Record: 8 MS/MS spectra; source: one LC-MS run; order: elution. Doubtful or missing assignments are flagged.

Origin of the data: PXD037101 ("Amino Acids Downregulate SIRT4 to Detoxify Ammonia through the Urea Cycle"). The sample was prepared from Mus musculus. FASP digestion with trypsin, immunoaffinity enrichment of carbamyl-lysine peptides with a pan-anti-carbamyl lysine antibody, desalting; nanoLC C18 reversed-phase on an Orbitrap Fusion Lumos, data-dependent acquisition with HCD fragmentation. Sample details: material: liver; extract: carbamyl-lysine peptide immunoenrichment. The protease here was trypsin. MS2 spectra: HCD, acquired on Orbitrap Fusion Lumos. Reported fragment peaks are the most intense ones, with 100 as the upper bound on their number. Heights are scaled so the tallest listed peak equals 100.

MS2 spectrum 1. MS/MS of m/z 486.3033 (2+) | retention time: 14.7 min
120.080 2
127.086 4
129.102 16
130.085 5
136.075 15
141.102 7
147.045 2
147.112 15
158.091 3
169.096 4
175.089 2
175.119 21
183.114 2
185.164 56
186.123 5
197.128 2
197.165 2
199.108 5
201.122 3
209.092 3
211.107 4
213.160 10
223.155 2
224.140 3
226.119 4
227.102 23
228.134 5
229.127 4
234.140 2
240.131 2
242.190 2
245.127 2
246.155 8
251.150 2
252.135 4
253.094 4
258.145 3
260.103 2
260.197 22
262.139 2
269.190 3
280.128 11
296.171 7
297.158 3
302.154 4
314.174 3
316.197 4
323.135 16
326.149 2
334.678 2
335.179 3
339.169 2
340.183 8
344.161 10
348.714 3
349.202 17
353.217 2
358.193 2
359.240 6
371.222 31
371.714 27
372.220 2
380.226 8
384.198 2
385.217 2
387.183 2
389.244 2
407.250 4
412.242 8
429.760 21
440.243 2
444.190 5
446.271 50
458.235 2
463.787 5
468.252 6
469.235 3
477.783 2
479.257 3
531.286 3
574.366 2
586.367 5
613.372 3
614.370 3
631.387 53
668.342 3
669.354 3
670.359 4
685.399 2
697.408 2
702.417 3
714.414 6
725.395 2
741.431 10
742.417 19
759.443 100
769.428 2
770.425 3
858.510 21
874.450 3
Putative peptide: LVQK[+57.0215]SLAR
P(correct): 90%
Organism: Mus musculus; Measured neutral mass: 970.592 Da
Labelled peaks: y1-NH3 = 158.091; y1 = 175.119; internal SL-H2O = 183.114; a2 = 185.164; internal SL = 201.122; b2 = 213.160; internal VQ = 228.134; y2-NH3 = 229.127; y2 = 246.155; y5++ = 316.197; y3 = 359.240; y6-H2O++ = 371.222; y6-NH3++ = 371.714; y6++ = 380.226; y7++ = 429.760; y4 = 446.271; y5 = 631.387; y6-H2O = 741.431; y6-NH3 = 742.417; y6 = 759.443; y7 = 858.510

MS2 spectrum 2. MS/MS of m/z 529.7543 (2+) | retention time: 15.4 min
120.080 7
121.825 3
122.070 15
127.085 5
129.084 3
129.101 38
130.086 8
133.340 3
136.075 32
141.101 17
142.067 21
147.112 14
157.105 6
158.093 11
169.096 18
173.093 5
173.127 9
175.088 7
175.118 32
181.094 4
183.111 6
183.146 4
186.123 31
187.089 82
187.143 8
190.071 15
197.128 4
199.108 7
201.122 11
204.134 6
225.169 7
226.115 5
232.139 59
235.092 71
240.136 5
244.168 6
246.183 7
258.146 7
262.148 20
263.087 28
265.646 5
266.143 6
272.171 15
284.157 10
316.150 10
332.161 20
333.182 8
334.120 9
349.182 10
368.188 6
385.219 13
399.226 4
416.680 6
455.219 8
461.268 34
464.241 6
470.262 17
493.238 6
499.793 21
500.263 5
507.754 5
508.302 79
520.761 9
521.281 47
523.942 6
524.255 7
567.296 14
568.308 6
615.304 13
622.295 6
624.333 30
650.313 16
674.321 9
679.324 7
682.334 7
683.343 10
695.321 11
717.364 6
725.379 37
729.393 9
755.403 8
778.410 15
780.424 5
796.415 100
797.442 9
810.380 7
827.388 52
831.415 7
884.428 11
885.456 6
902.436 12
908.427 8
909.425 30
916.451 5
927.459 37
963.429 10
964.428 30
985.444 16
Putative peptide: MMATYK[+57.0215]EK
P(correct): 75%
Measured neutral mass: 1057.494 Da
Labelled peaks: y1-H2O = 129.101; y1-NH3 = 130.086; imm. Y = 136.075; y1 = 147.112; a2 = 235.092; y2-H2O = 258.146; b2 = 263.087; b3 = 334.120; y7-H2O++ = 455.219; y3 = 461.268; y4 = 624.333; y5 = 725.379; y6-H2O = 778.410; y6 = 796.415; y7 = 927.459

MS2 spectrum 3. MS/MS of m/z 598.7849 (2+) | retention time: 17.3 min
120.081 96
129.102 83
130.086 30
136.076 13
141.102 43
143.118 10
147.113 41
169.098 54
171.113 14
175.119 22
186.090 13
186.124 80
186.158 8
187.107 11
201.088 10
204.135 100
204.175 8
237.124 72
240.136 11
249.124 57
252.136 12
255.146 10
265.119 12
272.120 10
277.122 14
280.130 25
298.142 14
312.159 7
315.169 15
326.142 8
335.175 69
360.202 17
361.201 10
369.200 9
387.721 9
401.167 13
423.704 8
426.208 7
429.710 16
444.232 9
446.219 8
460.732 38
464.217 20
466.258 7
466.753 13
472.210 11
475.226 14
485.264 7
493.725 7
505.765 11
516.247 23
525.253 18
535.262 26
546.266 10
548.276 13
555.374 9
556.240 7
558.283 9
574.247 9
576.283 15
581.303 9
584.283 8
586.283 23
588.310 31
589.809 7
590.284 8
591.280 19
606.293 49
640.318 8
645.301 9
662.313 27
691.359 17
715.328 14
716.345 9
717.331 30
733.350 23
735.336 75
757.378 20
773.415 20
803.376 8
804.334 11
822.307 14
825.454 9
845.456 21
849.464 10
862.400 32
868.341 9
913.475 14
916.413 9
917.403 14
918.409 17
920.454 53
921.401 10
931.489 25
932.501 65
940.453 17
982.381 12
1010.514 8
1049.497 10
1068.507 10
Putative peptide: FEK[+57.0215]EAAEMGK
P(correct): 90%
Measured neutral mass: 1195.555 Da
Labelled peaks: imm. F = 120.081; y1-H2O = 129.102; y1-NH3 = 130.086; y1 = 147.113; y2-H2O = 186.124; y2-NH3 = 187.107; internal EA = 201.088; y2 = 204.135; a2 = 249.124; b2 = 277.122; internal EK[+57.0215] = 315.169; y3 = 335.175; internal EAAE = 401.167; b3-H2O = 444.232; y8++ = 460.732; y4 = 464.217; y9-H2O++ = 516.247; y9++ = 525.253; y5 = 535.262; b4-NH3 = 574.247; b4 = 591.280; y6 = 606.293; b5 = 662.313; y7-H2O = 717.331; b6 = 733.350; y7 = 735.336; b7 = 862.400; y8 = 920.454; y9 = 1049.497

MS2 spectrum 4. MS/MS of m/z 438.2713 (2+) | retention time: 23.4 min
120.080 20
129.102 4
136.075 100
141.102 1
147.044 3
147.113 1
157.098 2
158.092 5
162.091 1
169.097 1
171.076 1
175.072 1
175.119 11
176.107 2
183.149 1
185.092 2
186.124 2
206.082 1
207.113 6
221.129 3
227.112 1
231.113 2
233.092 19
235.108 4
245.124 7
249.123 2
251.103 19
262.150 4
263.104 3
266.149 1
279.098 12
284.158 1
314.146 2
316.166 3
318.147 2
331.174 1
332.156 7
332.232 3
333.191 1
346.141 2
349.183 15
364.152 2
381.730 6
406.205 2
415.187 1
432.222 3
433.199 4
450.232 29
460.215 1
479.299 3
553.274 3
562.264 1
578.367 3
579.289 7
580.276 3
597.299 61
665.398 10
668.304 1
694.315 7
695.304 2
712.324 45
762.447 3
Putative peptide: LPSVFK[+57.0215]K
P(correct): 40%
Measured neutral mass: 874.528 Da
Labelled peaks: imm. F = 120.080; y1-H2O = 129.102; y1 = 147.113; a2 = 183.149; y2 = 332.232; y6++ = 381.730; y3 = 479.299; y4 = 578.367; y5 = 665.398; y6 = 762.447

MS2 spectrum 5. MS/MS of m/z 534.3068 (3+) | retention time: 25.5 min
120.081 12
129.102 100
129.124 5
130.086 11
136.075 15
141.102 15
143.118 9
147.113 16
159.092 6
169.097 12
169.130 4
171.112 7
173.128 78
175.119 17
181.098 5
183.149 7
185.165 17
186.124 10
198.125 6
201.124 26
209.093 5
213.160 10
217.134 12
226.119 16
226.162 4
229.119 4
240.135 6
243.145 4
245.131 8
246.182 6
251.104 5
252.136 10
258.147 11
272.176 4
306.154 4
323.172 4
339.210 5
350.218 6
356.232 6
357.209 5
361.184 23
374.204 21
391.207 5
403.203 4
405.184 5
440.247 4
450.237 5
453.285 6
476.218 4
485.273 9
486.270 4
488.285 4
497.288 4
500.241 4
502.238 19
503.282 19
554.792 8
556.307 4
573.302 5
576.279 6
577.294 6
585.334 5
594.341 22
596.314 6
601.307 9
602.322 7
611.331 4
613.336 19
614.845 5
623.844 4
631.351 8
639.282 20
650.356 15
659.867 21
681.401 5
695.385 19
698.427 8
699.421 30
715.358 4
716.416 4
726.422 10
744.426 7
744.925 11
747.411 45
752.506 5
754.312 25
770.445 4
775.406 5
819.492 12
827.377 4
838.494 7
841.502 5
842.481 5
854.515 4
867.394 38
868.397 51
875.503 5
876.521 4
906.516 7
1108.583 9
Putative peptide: LGK[+57.0215]EAGLKPFEQVK
P(correct): 70%
Measured neutral mass: 1599.899 Da
Labelled peaks: imm. F = 120.081; y1-H2O = 129.102; y1-NH3 = 130.086; a2 = 143.118; y1 = 147.113; b2 = 171.112; y2 = 246.182; b3 = 356.232; y3-NH3 = 357.209; y6++ = 374.204; b4 = 485.273; y4 = 503.282; b5 = 556.307; b6-NH3 = 596.314; b6 = 613.336; y5 = 650.356; a7 = 698.427; b7 = 726.422; y13++ = 744.426; y13++ isotope = 744.925; y6 = 747.411; b8 = 854.515; y7 = 875.503

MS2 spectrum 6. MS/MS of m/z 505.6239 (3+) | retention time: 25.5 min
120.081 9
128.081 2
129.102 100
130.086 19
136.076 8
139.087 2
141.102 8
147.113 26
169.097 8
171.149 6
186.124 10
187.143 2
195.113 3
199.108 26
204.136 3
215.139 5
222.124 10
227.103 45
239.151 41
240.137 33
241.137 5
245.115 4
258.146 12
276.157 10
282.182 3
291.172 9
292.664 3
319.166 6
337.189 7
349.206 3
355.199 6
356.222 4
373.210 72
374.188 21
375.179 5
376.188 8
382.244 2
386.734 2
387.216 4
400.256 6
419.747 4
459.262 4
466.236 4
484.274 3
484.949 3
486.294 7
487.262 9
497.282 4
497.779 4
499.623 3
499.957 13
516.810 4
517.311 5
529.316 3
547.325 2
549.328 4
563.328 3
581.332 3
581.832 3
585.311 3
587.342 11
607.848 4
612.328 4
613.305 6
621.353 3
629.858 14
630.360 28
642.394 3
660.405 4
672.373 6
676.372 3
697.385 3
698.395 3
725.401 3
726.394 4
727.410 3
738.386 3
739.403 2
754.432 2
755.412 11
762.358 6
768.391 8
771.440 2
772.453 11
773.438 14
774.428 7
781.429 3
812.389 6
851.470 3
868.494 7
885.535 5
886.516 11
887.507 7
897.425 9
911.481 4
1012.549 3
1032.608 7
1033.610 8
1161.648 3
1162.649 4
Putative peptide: QKPEFLK[+57.0215]TIPEK
P(correct): 90%
Organism: Mus musculus; Measured neutral mass: 1513.850 Da
Labelled peaks: b2-H2O++ = 120.081; y1-H2O = 129.102; y1-NH3 = 130.086; y1 = 147.113; b3-NH3++ = 169.097; internal TI-CO = 187.143; internal PE-CO = 199.108; internal TI = 215.139; internal PE = 227.103; b2-H2O = 239.151; b2-NH3 = 240.137; y2-H2O = 258.146; y2 = 276.157; b3-NH3 = 337.189; y3-H2O = 355.199; y3 = 373.210; internal LK[+57.0215]T-H2O = 382.244; y6++ = 386.734; internal LK[+57.0215]T = 400.256; b4-NH3 = 466.236; y4 = 486.294; p-H2O+++ = 499.623; y8++ = 516.810; y8++ isotope = 517.311; internal FLK[+57.0215]T = 547.325; y9++ = 581.332; y9++ isotope = 581.832; y5 = 587.342; b5-NH3 = 613.305; y10++ = 629.858; internal PEFLK[+57.0215] = 672.373; b11-NH3++ = 676.372; b6-H2O = 725.401; y6 = 772.453; y7 = 885.535; b8-NH3 = 1012.549; y8 = 1032.608; y8 isotope = 1033.610; y9 = 1161.648; y9 isotope = 1162.649

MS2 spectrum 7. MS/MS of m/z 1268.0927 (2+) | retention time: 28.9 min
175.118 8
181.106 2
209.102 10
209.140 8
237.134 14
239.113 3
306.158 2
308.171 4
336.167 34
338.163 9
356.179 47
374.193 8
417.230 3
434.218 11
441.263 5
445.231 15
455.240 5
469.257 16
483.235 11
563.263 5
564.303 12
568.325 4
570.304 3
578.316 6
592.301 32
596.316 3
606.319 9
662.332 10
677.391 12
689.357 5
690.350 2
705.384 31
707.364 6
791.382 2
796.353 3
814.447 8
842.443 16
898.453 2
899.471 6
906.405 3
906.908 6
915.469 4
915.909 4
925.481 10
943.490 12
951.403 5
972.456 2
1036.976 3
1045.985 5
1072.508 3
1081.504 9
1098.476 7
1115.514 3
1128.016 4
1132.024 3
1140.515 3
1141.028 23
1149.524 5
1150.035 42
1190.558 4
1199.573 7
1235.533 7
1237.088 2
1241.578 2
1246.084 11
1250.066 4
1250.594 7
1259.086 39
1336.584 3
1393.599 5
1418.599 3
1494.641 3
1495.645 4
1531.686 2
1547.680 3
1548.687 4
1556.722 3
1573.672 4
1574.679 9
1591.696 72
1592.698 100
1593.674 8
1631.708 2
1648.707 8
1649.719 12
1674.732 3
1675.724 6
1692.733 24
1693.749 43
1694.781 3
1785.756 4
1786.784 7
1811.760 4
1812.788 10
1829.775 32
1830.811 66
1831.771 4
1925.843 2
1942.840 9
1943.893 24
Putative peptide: HVHAFIHTPTGTHFC[+57.0215]EVEQMR with an M+1 precursor
P(correct): 99%
Organism: Mus musculus; Measured neutral mass: 2534.171 Da (M+1 peak)
Labelled peaks: y1 = 175.118; internal HA = 209.102; a2 = 209.140; b2 = 237.134; internal HT = 239.113; y2 = 306.158; internal VHA = 308.171; internal HTP = 336.167; b3-H2O = 356.179; b3 = 374.193; y3 = 434.218; b4 = 445.231; internal VHAF = 455.240; internal HAFI = 469.257; y4 = 563.263; a5 = 564.303; b5 = 592.301; y5 = 662.332; a6 = 677.391; b6 = 705.384; y6 = 791.382; y13++ = 796.353; a7 = 814.447; b7 = 842.443; y15-H2O++ = 906.405; y15-NH3++ = 906.908; b8-H2O = 925.481; b8 = 943.490; y7 = 951.403; y17-NH3++ = 1036.976; y18-NH3++ = 1072.508; y8 = 1098.476; y19-H2O++ = 1140.515; y19-NH3++ = 1141.028; y19++ = 1149.524; y19++ isotope = 1150.035; y20-NH3++ = 1190.558; y9 = 1235.533; p-NH3++ = 1259.086; y10 = 1336.584; y11 = 1393.599; y12 = 1494.641; y12 isotope = 1495.645; y13-H2O = 1573.672; y13-NH3 = 1574.679; y13 = 1591.696; y13 isotope = 1592.698; y14-H2O = 1674.732; y14-NH3 = 1675.724; y14 = 1692.733; y14 isotope = 1693.749; y15-NH3 = 1812.788; y15 = 1829.775; y16-NH3 = 1925.843

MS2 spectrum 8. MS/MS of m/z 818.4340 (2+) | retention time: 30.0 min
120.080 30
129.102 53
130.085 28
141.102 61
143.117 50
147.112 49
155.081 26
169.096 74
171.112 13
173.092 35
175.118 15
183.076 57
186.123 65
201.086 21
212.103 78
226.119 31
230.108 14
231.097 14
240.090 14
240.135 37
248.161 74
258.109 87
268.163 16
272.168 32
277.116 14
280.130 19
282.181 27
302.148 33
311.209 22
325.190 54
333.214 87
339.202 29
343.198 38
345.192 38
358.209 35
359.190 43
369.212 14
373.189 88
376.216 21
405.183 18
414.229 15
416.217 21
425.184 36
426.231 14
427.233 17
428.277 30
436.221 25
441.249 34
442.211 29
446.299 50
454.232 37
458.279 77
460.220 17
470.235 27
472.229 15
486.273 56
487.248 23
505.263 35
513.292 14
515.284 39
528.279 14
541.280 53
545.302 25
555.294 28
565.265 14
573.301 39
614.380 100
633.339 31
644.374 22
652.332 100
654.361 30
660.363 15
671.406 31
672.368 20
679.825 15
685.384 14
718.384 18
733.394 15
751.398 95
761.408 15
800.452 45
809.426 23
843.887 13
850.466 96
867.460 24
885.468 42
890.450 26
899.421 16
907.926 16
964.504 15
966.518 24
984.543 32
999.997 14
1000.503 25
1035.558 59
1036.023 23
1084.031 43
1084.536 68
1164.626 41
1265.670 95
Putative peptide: EAGITEK[+57.0215]VVFEQTK
P(correct): 75%
Measured neutral mass: 1634.853 Da
Labelled peaks: imm. F = 120.080; y1-H2O = 129.102; y1-NH3 = 130.085; y1 = 147.112; a2 = 173.092; b2-H2O = 183.076; b2 = 201.086; y2 = 248.161; b3 = 258.109; internal AGIT = 343.198; y3-H2O = 358.209; y3-NH3 = 359.190; y3 = 376.216; internal TEK[+57.0215] = 416.217; b5-H2O = 454.232; y4-H2O = 487.248; y4 = 505.263; internal TEK[+57.0215]V = 515.284; y10++ = 633.339; y5 = 652.332; y12++ = 718.384; y6-H2O = 733.394; y6 = 751.398; p-H2O++ = 809.426; y7 = 850.466; b8-H2O = 867.460; b8 = 885.468; b9-H2O = 966.518; b9 = 984.543; y9 = 1164.626; y10 = 1265.670